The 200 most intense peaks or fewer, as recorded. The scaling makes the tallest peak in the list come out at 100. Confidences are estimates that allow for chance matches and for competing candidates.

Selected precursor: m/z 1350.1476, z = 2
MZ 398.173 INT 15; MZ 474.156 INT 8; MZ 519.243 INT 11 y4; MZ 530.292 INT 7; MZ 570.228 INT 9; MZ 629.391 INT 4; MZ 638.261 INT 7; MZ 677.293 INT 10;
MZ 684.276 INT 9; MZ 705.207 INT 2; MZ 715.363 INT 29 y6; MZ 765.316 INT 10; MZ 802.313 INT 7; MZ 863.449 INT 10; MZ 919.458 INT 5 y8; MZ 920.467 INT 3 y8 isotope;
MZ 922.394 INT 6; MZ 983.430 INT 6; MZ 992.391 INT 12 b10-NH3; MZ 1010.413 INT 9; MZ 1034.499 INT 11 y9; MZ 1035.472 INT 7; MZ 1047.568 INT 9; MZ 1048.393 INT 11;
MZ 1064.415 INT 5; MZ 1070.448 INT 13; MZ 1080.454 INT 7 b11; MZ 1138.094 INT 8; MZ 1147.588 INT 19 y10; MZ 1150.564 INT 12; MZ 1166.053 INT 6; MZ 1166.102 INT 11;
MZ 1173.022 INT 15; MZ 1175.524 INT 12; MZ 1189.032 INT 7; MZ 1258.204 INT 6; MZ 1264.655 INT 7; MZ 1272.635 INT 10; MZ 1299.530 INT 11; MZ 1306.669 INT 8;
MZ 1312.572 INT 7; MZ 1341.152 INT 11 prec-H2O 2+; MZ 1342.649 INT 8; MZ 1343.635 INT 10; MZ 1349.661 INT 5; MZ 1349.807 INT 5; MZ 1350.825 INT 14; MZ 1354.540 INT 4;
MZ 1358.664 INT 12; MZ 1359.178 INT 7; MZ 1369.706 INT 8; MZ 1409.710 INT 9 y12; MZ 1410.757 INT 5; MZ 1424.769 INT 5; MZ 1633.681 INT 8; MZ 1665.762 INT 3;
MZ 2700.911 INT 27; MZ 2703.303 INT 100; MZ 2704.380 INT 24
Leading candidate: GTTSMNTNAMAPLYVIDGFPVENTR
Reliability: 90%
Modifications: none | Calculated monoisotopic mass: 2698.2731 Da | Precursor error: +2.8 ppm | Bonds covered: 7 of 24 | Observed mass: 2698.281 Da | Residues the ladder does not order: G1-A11, P12-L13, Y14-V15, G18-F19, P20-V21, E22-R25

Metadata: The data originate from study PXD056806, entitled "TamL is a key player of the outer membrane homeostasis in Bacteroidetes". Material from Flavobacterium johnsoniae was analysed. Sample details: medium: CYE medium. The proteins underwent trypsin digestion. Acquisition was done on timsTOF Pro.